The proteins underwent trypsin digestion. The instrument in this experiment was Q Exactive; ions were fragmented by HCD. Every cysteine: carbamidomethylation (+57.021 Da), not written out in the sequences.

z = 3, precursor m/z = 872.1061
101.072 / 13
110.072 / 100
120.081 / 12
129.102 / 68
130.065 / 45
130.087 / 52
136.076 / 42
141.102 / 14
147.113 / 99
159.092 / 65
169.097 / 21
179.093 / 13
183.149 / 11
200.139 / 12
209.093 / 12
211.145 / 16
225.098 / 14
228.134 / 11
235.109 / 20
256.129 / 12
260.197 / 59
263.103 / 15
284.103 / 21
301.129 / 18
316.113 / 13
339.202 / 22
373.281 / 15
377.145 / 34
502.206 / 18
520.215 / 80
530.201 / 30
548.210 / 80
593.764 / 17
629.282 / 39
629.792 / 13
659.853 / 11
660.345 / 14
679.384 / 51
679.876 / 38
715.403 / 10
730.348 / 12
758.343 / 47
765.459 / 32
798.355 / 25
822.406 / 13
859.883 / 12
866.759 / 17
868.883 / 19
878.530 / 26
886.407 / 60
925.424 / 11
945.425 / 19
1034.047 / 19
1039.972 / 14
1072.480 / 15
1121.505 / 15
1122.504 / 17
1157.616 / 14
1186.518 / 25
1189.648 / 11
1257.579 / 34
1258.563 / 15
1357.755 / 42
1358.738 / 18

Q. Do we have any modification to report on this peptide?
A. Yes. What should be reported: cyclisation to pyroglutamate on the N-terminus.

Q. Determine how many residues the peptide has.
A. The peptide has 23 residues.

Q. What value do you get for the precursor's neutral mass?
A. It is 2613.296 Da, since (m/z − 1.00728) × 3 gives that value.

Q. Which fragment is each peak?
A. y1 = 147.113; y2 = 260.197; y3 = 373.281; y6 = 765.459; y7 = 878.530; y10 = 1189.648; y12 = 1357.755; y12^2 = 679.384; y18^2 = 1034.047; b2 = 209.093; b5 = 548.210; b7 = 758.343; b8 = 886.407; b9 = 1072.480; b10 = 1186.518; b10^2 = 593.764; b11 = 1257.579; b11^2 = 629.282; b16^2 = 868.883; b17^2 = 925.424; b19^2 = 1039.972; b20^2 = 1121.505; y1-H2O = 129.102; y1-NH3 = 130.087; b5-H2O = 530.201; b16-H2O^2 = 859.883; a5 = 520.215; a7 = 730.348; int AP-CO = 141.102; int AP = 169.097; int PI-CO = 183.149; int PI = 211.145; int SH = 225.098; int PAS = 256.129; int WN = 301.129; int PIQ = 339.202; imm(Q) = 101.072; imm(H) = 110.072; imm(Y) = 136.076; imm(W) = 159.092

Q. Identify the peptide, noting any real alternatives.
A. {"[Gln->pyro-Glu]-QPDSHPIQWNAPASSHITQYILK": "confident"}

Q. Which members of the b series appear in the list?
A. b2, b5, b7, b8, b9, b10, b11, b16, b17, b19 and b20.

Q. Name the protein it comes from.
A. Fibronectin (LOC106593628, A0ABM3D587), residues 632 to 654; the same sequence is also encoded elsewhere (other genes: 1).

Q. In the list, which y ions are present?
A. y1, y2, y3, y6, y7, y10, y12 and y18.